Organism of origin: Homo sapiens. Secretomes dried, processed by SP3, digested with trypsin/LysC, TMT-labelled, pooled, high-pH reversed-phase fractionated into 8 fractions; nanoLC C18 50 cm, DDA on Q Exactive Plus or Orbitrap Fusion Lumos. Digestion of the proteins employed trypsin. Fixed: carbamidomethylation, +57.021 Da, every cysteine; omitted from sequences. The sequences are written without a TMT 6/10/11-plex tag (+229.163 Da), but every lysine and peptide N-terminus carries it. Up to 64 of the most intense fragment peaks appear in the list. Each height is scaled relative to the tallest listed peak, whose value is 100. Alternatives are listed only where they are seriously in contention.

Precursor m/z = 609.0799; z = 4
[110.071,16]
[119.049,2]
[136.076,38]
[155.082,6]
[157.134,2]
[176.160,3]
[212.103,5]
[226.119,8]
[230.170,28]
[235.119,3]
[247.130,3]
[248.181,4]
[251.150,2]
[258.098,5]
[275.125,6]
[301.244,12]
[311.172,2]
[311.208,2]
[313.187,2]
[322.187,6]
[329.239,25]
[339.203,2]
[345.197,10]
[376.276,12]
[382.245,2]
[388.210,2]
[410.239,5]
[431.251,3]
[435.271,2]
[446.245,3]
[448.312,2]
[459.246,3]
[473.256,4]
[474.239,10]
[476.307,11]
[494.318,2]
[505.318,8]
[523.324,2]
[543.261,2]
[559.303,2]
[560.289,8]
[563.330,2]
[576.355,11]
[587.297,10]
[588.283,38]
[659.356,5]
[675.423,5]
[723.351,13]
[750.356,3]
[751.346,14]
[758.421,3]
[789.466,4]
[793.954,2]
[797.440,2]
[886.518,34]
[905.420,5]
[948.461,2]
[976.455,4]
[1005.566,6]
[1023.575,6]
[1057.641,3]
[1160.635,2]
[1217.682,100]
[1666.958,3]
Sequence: DQN(deam)YPGAIAIHHPNVAEK (tentative, 55%); else DQ(deam)NYPGAIAIHHPNVAEK (tentative, 40%)
Same sequence; the site is what is uncertain.
Protein: Protease 1 (P15636)
Neutral mass: 2432.290 Da
What each peak is (first sequence):
H immonium	110.071
Y immonium	136.076
internal-PG	155.082
internal-PN	212.103
internal-PGA	226.119
cleaved tag	230.170
internal-HP	235.119
internal-HH-28	247.130
internal-IH	251.150
internal-HH	275.125
internal-PNV	311.172
internal-GAIA	313.187
internal-AIH	322.187
internal-PGAI	339.203
b1	345.197
y1	376.276
internal-IHH	388.210
internal-PGAIA	410.239
internal-IAIH	435.271
internal-AIHH	459.246
b2	473.256
y2	505.318
internal-PGAIAI	523.324
a3	560.289
y3	576.355
b3	588.283
y4	675.423
a4	723.351
b4	751.346
y5	789.466
y6	886.518
b6	905.420
a7	948.461
b7	976.455
y7-18	1005.566
y7	1023.575
y8	1160.635